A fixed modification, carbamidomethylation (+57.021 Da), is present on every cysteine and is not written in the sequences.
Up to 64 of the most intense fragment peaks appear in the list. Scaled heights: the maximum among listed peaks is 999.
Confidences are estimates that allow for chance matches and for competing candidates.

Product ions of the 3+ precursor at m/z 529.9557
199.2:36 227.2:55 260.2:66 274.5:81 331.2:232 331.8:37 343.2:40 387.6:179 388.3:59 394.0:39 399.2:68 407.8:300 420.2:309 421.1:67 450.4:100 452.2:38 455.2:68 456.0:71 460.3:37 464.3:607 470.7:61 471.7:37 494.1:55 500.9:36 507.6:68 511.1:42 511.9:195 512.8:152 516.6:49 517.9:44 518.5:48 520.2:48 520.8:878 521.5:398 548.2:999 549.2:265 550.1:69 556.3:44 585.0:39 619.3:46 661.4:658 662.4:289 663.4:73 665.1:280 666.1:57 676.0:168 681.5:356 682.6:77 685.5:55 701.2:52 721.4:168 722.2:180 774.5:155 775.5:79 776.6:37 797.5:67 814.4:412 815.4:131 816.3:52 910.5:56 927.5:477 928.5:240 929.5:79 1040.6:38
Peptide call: LINSQEELIQCLK
Confidence in the match: confident
Formula: C68H118N18O23S
Mass error: +7.2 ppm
Cleavages seen: 9 of 12
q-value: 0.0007
Species: Mus musculus
Residues whose order the peaks leave open: N3-Q5
Fragment assignments:
199.2 36 a2
227.2 55 b2
260.2 66 y2
274.5 81 ?
331.2 232 y5++
331.8 37 ?
343.2 40 b6++
387.6 179 y6++
388.3 59 ?
394.0 39 ?
399.2 68 ?
407.8 300 b7++
420.2 309 y3
421.1 67 y3 iso1
450.4 100 ?
452.2 38 ?
455.2 68 ?
456.0 71 ?
460.3 37 ?
464.3 607 b8++
470.7 61 ?
471.7 37 ?
494.1 55 ?
500.9 36 ?
507.6 68 ?
511.1 42 ?
511.9 195 b9-H2O++
512.8 152 ?
516.6 49 ?
517.9 44 ?
518.5 48 ?
520.2 48 ?
520.8 878 b9++
521.5 398 ?
548.2 999 y4
549.2 265 y4 iso1
550.1 69 ?
556.3 44 b5
585.0 39 ?
619.3 46 ?
661.4 658 y5
662.4 289 y5 iso1
663.4 73 ?
665.1 280 b11++
666.1 57 ?
676.0 168 ?
681.5 356 y11++
682.6 77 ?
685.5 55 b6
701.2 52 ?
721.4 168 b12++
722.2 180 ?
774.5 155 y6
775.5 79 y6 iso1
776.6 37 ?
797.5 67 ?
814.4 412 b7
815.4 131 b7 iso1
816.3 52 ?
910.5 56 ?
927.5 477 b8
928.5 240 b8 iso1
929.5 79 ?
1040.6 38 b9

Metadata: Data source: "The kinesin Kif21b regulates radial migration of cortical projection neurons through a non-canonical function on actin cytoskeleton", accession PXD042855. This sample is of Mus musculus origin. Conditions of this sample: material: brain cortex; time: embryonic day 18. The proteins had been digested by trypsin. The mass spectrometer used was Orbitrap Exploris 480, with CID as the fragmentation method. Fragment masses are of low resolution, good to about 0.5 m/z.